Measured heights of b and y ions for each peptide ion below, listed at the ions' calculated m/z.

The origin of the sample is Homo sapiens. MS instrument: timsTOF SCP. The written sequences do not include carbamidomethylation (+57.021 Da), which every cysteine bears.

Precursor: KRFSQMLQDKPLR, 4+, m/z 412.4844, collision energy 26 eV
peak 378.722 999 = y6++;
peak 647.362 719 = b5;
peak 628.378 626 = y5;
peak 385.256 500 = y3;
peak 513.351 467 = y4;
peak 756.436 362 = y6;
peak 519.304 274 = b4;
peak 891.487 230 = b7;
peak 1518.821 49 = y12

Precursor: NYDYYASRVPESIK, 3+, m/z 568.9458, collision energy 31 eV
peak 476.271 999 = y4;
peak 575.317 828 = y10++;
peak 278.114 787 = b2;
peak 795.894 753 = y13++;
peak 393.140 691 = b3;
peak 656.848 637 = y11++;
peak 493.785 630 = y9++;
peak 347.229 445 = y3;
peak 915.526 404 = y8;
peak 573.324 383 = y5;
peak 714.362 370 = y12++;
peak 828.494 301 = y7;
peak 986.563 240 = y9;
peak 556.204 68 = b4

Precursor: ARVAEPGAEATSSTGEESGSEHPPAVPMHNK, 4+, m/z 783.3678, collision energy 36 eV
peak 626.308 999 = y5;
peak 527.270 930 = b11++;
peak 527.294 663 = b5;
peak 376.706 583 = b8++;
peak 441.227 496 = b9++;
peak 901.910 477 = y17++;
peak 1227.596 477 = b13;
peak 995.950 454 = y19++;
peak 476.746 442 = b10++;
peak 341.188 435 = b7++;
peak 952.434 412 = y18++;
peak 1039.466 412 = y20++;
peak 744.357 393 = y14++;
peak 495.763 381 = y9++;
peak 873.399 374 = y16++;
peak 681.368 370 = b7;
peak 822.379 351 = b17++;
peak 1089.990 297 = y21++;
peak 752.405 275 = b8;
peak 672.330 263 = y12++;
peak 881.448 263 = b9;
peak 398.215 252 = y3;
peak 990.519 229 = y9;
peak 952.485 217 = b10;
peak 893.466 133 = y8;
peak 398.251 118 = b4;
peak 1053.532 99 = b11;
peak 700.841 34 = y13++

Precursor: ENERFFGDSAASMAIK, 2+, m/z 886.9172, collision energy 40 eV
peak 331.234 999 = y3;
peak 778.413 734 = y8;
peak 691.381 484 = y7;
peak 529.237 479 = b4;
peak 676.305 448 = b5;
peak 1311.560 421 = b12;
peak 549.307 375 = y5;
peak 260.197 338 = y2;
peak 1153.491 166 = b10

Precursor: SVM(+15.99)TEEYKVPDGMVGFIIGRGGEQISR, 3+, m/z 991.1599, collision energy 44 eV
peak 689.358 999 = y6;
peak 944.989 949 = y18++;
peak 1140.102 799 = y21++;
peak 1035.500 758 = b19++;
peak 564.233 724 = b5;
peak 435.191 649 = b4;
peak 1083.503 583 = b9;
peak 1235.093 575 = b23++;
peak 1204.623 533 = y22++;
peak 334.143 508 = b3;
peak 856.339 500 = b7

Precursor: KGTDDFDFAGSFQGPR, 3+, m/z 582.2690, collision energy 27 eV
peak 410.209 999 = y8++;
peak 329.193 730 = y3;
peak 390.164 660 = b7++;
peak 402.198 497 = b4;
peak 604.320 497 = y5;
peak 457.252 473 = y4;
peak 1141.480 473 = b11;
peak 748.374 450 = y7;
peak 780.342 450 = y14++;
peak 664.294 444 = b6;
peak 966.479 409 = y9;
peak 691.352 350 = y6;
peak 779.321 345 = b7;
peak 926.389 339 = b8;
peak 819.411 228 = y8;
peak 517.225 129 = b5;
peak 1054.448 123 = b10

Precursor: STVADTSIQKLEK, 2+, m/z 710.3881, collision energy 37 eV
peak 645.393 999 = y5;
peak 517.334 991 = y4;
peak 662.299 790 = b7;
peak 474.219 725 = b5;
peak 946.557 669 = y8;
peak 1031.537 644 = b10;
peak 1132.621 604 = y10;
peak 389.239 556 = y3;
peak 288.155 475 = b3;
peak 1061.584 435 = y9;
peak 758.477 419 = y6;
peak 845.509 411 = y7;
peak 1231.689 395 = y11